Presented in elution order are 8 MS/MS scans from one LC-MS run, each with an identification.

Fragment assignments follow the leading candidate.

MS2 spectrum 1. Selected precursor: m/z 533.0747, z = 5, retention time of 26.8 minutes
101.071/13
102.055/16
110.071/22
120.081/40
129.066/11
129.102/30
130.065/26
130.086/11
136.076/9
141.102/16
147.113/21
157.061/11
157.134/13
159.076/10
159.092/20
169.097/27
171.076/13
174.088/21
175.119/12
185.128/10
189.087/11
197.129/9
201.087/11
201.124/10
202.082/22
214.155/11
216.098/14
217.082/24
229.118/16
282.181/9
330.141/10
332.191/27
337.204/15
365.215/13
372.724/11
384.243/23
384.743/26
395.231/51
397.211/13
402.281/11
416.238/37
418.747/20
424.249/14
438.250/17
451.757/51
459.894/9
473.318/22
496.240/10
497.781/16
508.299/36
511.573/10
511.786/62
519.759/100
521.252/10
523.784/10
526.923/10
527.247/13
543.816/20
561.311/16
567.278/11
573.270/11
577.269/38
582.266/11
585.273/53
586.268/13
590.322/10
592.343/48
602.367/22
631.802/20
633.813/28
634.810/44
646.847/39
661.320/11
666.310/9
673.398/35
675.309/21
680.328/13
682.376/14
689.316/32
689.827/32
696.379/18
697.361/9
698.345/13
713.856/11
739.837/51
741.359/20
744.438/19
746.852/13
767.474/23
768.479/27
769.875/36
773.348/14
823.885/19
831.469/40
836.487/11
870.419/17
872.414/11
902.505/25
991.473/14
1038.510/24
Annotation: y1 (175.119), y3 (402.281), y4 (473.318), y5 (602.367), y6 (673.398), y6++ (337.204), y7 (744.438), y7++ (372.724), y8 (831.469), y8++ (416.238), y9 (902.505), y9++ (451.757), y10++ (508.299), y11++ (543.816), y12++ (592.343), y12+++ (395.231), y13+++ (438.250), b2 (217.082), b12++ (675.309), b13++ (739.837), b15++ (823.885), b11-H2O++ (573.270), b12-H2O++ (666.310), a2 (189.087), internal PAL (282.181), imm(E) (102.055), imm(H) (110.071), imm(W) (159.092)
First choice: TDAEAPHRPSTWEPALASAAEAVKR [0.99]
Error: +2.4 ppm
Share of listed intensity explained: 33%
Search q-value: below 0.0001
Protein: Ferredoxin (Amuc_1611, B2ULY7)

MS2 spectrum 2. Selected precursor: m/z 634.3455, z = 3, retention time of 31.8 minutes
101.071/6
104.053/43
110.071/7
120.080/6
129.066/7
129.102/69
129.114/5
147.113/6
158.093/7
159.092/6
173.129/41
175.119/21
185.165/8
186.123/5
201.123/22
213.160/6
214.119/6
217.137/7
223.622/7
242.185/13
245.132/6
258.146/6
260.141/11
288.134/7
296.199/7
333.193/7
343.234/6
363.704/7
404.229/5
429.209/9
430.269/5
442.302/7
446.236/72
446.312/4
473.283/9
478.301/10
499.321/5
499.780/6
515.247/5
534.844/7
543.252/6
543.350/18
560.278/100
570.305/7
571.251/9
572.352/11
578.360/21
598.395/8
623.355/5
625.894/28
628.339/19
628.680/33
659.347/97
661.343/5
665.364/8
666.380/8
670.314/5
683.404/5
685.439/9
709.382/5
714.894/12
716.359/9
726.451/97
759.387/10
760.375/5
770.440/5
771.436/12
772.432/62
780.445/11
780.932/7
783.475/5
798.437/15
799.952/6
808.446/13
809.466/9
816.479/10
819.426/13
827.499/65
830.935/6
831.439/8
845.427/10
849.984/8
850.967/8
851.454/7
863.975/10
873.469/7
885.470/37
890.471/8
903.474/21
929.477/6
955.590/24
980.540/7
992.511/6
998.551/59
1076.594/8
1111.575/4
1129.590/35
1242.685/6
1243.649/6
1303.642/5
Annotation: y1 (175.119), y4 (446.236), y4++ (223.622), y5 (560.278), y6 (659.347), y7 (772.432), y8 (903.474), y12 (1303.642), y16++ (850.967), b2 (201.123), b3 (258.146), b5 (499.321), b6 (598.395), b8 (770.440), b9 (885.470), b10 (998.551), b10++ (499.780), b11 (1129.590), b12 (1242.685), y1-NH3 (158.093), y4-NH3 (429.209), y5-NH3 (543.252), b10-H2O (980.540), b11-H2O (1111.575), a2 (173.129), p-H2O+++ (628.339), internal LV-CO (185.165), internal VN-CO (186.123), internal LV (213.160), internal VN (214.119), internal LM-CO (217.137), internal LK (242.185), internal LM (245.132), imm(M) (104.053), imm(R) (129.114)
First choice: TVGLKVGDDLMLVNPSSR [0.99]
Error: +3.1 ppm
Share of listed intensity explained: 49%
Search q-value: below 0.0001
Protein: FtsX-like permease family protein (Amuc_0334, B2UMW7)

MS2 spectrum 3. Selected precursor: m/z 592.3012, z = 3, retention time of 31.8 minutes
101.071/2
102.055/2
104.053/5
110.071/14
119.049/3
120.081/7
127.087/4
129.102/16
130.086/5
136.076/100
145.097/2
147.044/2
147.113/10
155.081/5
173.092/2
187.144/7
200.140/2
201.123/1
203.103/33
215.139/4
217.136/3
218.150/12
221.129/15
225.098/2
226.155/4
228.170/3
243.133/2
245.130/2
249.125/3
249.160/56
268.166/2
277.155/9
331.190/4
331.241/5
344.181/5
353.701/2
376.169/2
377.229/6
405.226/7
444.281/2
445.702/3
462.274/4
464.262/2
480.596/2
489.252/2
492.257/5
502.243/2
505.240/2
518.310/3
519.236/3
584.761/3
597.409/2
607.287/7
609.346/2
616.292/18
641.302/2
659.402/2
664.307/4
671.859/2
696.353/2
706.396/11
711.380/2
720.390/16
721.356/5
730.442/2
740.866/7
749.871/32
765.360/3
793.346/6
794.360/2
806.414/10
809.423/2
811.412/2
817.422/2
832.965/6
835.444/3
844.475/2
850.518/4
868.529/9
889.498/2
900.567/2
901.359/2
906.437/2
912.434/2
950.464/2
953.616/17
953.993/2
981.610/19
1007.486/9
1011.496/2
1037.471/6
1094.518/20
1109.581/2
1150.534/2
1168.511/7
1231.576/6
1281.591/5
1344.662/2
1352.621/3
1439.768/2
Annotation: y1 (147.113), y2 (218.150), y4 (462.274), y5 (609.346), y6 (706.396), y6++ (353.701), y7 (835.444), y8 (950.464), y9 (1007.486), y10 (1094.518), y11 (1231.576), y11++ (616.292), y12 (1344.662), y13++ (721.356), y14++ (749.871), y15++ (806.414), b2 (277.155), y1-H2O (129.102), y1-NH3 (130.086), y2-H2O (200.140), y2-NH3 (201.123), y7-H2O (817.422), y11-H2O++ (607.287), y14-H2O++ (740.866), a2 (249.160), internal GP-CO (127.087), internal GP (155.081), internal HS (225.098), internal PF (245.130), internal LGP (268.166), internal PFM (376.169), internal GPLH (405.226), internal PFML (489.252), internal PLHSG (492.257), imm(E) (102.055), imm(M) (104.053), imm(H) (110.071), imm(F) (120.081), imm(Y) (136.076)
First choice: YLGPLHSGDEPFMLAK [0.99]
Error: +3.3 ppm
Share of listed intensity explained: 60%
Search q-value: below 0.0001
Protein: Tetraacyldisaccharide 4'-kinase (lpxK, B2UPD5)

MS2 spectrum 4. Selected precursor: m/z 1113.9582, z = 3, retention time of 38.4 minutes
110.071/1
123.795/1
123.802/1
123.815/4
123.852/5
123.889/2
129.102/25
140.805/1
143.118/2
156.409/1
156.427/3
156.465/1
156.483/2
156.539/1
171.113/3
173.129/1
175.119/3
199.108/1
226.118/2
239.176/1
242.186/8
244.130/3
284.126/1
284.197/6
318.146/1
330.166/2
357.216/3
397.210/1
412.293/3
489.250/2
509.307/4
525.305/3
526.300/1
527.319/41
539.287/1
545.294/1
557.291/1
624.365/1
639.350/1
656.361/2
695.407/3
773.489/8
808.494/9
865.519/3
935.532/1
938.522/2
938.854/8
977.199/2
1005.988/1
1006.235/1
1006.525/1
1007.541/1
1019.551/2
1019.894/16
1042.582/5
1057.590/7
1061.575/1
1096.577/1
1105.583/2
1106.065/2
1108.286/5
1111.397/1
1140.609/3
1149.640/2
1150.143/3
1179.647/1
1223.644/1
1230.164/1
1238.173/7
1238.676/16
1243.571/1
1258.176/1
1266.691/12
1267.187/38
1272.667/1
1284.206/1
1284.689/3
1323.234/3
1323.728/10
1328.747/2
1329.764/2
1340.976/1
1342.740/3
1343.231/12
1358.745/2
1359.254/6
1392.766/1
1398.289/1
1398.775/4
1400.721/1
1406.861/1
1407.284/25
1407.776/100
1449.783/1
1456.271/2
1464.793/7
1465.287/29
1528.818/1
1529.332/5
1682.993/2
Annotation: y1 (175.119), y7 (773.489), y10 (1042.582), y13 (1328.747), y20++ (1096.577), y23++ (1238.173), y24++ (1266.691), y25++ (1323.234), y26++ (1358.745), y27++ (1407.284), y28++ (1464.793), y29++ (1528.818), y29+++ (1019.551), b2 (171.113), b3 (284.197), b4 (412.293), b5 (527.319), b6 (624.365), b7 (695.407), b8 (808.494), b9 (865.519), b22++ (1149.640), b25++ (1284.206), y13-NH3++ (656.361), y24-NH3++ (1258.176), y27-H2O++ (1398.289), y27-NH3++ (1398.775), y28-NH3++ (1456.271), b5-H2O (509.307), b22-H2O++ (1140.609), a2 (143.118), p-NH3+++ (1108.286), internal DPA (284.126), internal DTI (330.166), internal IKD (357.216), internal DPAL (397.210), b22++ 13C (1150.143), y23++ 13C (1238.676), y26++ 13C (1359.254)
First choice: GLIKDPALGPVSANFLFRDSAKPGDTITLGIR [0.90]
Error: +5.3 ppm
Share of listed intensity explained: 38%
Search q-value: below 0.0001
Protein: Trypsin-like protein serine protease typically periplasmic contain C-terminal PDZ domain-like protein (Amuc_0670, B2UPX2)

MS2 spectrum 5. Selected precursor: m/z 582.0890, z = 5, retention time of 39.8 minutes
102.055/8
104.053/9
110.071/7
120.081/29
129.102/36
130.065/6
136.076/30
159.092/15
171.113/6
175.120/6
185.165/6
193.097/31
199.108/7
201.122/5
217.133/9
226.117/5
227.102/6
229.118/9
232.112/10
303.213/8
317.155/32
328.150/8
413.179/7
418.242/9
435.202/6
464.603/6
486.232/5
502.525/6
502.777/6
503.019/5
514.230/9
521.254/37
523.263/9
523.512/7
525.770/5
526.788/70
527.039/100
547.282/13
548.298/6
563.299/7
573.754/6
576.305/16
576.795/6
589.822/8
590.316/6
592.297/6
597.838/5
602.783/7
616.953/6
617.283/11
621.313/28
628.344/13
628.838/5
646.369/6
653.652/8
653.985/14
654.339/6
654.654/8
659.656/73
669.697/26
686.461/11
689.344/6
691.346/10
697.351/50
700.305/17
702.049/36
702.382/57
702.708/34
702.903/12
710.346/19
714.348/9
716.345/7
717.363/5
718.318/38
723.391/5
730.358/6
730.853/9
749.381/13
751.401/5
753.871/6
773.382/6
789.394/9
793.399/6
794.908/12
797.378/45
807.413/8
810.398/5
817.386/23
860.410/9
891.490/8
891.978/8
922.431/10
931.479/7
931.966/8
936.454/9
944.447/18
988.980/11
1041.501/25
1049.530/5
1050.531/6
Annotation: y2 (303.213), y3 (418.242), y4 (547.282), y5 (710.346), y6 (797.378), y7 (944.447), y8 (1041.501), y8++ (521.254), y9++ (602.783), y12++ (794.908), y13+++ (592.297), y14+++ (621.313), y15++ (988.980), y15+++ (659.656), y16+++ (697.351), y18+++ (749.381), b2 (199.108), b3 (328.150), b4 (514.230), b6 (718.318), b7 (817.386), y1-H2O (129.102), b6-H2O (700.305), a2 (171.113), a4 (486.232), a7 (789.394), internal PEW (413.179), internal PEWFGV (716.345), imm(E) (102.055), imm(F) (120.081), imm(Y) (136.076), imm(W) (159.092)
First choice: TPEWFGVIDSWKKQYPFSYEDRK [0.99]
Error: +0.4 ppm
Share of listed intensity explained: 43%
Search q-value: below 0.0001
Protein: Acetolactate synthase (Amuc_1650, B2UM25)

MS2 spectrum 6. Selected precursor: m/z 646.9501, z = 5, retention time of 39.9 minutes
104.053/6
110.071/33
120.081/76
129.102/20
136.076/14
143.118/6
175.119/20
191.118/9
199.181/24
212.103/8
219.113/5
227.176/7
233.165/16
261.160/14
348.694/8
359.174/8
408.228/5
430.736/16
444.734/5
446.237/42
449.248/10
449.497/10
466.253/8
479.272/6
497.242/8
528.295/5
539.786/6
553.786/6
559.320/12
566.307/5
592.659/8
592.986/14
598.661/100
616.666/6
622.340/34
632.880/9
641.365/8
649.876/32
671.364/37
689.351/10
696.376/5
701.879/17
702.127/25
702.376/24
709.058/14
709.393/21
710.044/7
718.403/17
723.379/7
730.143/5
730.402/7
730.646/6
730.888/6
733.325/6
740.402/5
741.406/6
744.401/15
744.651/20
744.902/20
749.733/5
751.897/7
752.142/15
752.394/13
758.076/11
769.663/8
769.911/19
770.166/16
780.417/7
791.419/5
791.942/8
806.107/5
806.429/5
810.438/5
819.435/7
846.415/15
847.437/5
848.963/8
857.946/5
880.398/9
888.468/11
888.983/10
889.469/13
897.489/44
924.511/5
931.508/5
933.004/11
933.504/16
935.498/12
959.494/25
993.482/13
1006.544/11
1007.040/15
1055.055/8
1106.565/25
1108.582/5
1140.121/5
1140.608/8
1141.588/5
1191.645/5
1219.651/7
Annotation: y1 (175.119), y11++ (649.876), y12++ (718.403), y12+++ (479.272), y13++ (791.942), y13+++ (528.295), y14++ (848.963), y14+++ (566.307), y15++ (897.489), y15+++ (598.661), y16++ (933.004), y16+++ (622.340), y17++ (1006.544), y17+++ (671.364), y18+++ (709.058), y19+++ (758.076), b2 (227.176), b7++ (444.734), b8 (959.494), b9 (1106.565), b9++ (553.786), b10 (1219.651), y11-NH3++ (641.365), y12-H2O++ (709.393), y15-NH3++ (888.983), b6-H2O (723.379), a2 (199.181), internal FA-CO (191.118), internal PN (212.103), internal FA (219.113), internal FL-CO (233.165), internal FL (261.160), internal PNF (359.174), internal FLF (408.228), imm(H) (110.071), imm(F) (120.081), y16++ 13C (933.504), y17++ 13C (1007.040)
First choice: LLDERNFAFLFAPNFHPSFRNVGPIRR [0.90]
Error: +2.8 ppm
Share of listed intensity explained: 53%
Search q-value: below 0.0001
Protein: Anthranilate phosphoribosyltransferase (trpD, B2ULG6)

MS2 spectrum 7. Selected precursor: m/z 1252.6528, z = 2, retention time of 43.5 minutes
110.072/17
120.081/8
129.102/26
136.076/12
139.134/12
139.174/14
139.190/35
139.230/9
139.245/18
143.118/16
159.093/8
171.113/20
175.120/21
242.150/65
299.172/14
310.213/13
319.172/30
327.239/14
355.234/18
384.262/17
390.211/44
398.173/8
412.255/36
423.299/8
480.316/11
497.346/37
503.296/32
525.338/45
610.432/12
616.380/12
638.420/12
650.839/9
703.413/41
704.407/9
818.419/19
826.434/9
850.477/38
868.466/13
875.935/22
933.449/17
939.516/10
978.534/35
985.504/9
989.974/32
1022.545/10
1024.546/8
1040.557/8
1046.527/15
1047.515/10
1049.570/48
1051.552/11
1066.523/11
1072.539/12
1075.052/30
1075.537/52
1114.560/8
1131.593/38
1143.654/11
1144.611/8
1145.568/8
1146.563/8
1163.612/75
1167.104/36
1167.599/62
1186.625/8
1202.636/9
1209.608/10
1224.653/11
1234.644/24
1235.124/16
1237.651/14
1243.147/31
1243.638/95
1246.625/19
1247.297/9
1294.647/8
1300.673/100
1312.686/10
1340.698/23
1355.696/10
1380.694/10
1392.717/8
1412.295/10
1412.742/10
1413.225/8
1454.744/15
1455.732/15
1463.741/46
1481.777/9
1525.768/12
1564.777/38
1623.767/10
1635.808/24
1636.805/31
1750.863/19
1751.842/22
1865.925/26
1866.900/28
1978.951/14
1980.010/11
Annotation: y1 (175.120), y3 (319.172), y4 (390.211), y5 (503.296), y6 (616.380), y7 (703.413), y8 (850.477), y9 (978.534), y10 (1049.570), y11 (1163.612), y12 (1300.673), y12++ (650.839), y13 (1463.741), y14 (1564.777), y15 (1635.808), y15++ (818.419), y16 (1750.863), y16++ (875.935), y17++ (933.449), y18 (1978.951), y18++ (989.974), y19++ (1046.527), y20++ (1075.052), y21++ (1131.593), y22++ (1167.104), b2 (171.113), b3 (242.150), b4 (355.234), b5 (412.255), b6 (525.338), b7 (638.420), b9 (868.466), b10 (939.516), b11 (1040.557), b13 (1340.698), b14 (1454.744), b15 (1525.768), y20-NH3++ (1066.523), b11-H2O (1022.545), b16-NH3 (1636.805), a2 (143.118), a4 (327.239), a5 (384.262), a6 (497.346), a7 (610.432), a13 (1312.686), p-H2O++ (1243.147), p-NH3++ (1243.638), imm(H) (110.072), imm(F) (120.081), imm(Y) (136.076), y22++ 13C (1167.599)
First choice: GIALGLLDDATYHNAQFSLLAGSR isolated at M+1 [0.90]
Share of listed intensity explained: 70%

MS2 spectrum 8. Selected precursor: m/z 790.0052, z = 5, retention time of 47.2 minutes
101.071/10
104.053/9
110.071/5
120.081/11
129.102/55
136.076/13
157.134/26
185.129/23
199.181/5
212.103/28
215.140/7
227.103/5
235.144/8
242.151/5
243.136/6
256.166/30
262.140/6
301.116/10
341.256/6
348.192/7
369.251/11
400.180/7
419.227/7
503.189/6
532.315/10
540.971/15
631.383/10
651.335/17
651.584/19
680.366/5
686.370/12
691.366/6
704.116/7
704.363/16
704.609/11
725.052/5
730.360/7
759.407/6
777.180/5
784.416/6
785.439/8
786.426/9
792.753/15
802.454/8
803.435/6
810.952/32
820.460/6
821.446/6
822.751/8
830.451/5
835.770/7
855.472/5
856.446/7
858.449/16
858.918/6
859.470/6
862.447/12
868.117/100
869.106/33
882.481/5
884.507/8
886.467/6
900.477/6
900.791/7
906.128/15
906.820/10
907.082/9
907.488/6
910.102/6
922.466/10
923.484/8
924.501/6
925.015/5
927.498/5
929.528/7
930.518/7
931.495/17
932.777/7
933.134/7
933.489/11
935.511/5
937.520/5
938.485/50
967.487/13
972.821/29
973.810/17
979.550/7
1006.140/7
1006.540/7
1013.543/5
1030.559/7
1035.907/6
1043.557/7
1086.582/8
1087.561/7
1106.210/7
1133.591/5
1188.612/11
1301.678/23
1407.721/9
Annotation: y14++ (858.449), y15++ (922.466), y18++ (1086.582), y20++ (1188.612), y20+++ (792.753), y21+++ (835.770), y22++ (1301.678), y22+++ (868.117), y23+++ (906.128), y24+++ (938.485), y25+++ (972.821), b2 (185.129), b3 (256.166), b4 (369.251), b5 (532.315), b6 (631.383), b8 (803.435), b9 (931.495), b10 (1030.559), b11 (1133.591), b8-H2O (785.439), b10-NH3 (1013.543), a2 (157.134), a4 (341.256), internal GDQ (301.116), internal ALY (348.192), imm(Q) (101.071), imm(H) (110.071), imm(F) (120.081), imm(Y) (136.076)
First choice: ALALYVGDQVCPNPEGFSQLKEEVSAFNRNFRLPH [0.90]
Error: +6.7 ppm
Share of listed intensity explained: 43%
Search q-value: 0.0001
Protein: Serine hydroxymethyltransferase (glyA, B2UM06)

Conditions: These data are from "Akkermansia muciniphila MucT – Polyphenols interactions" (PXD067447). Sample source (organism): Akkermansia muciniphila ATCC BAA-835. Sample details: strain: MucT (ATCC BAA-835); material: cells; medium: basal medium; treatment: vehicle control; time: 21 h. The protease here was trypsin. For these measurements the instrument was Orbitrap Exploris 480 and fragmentation was done by HCD.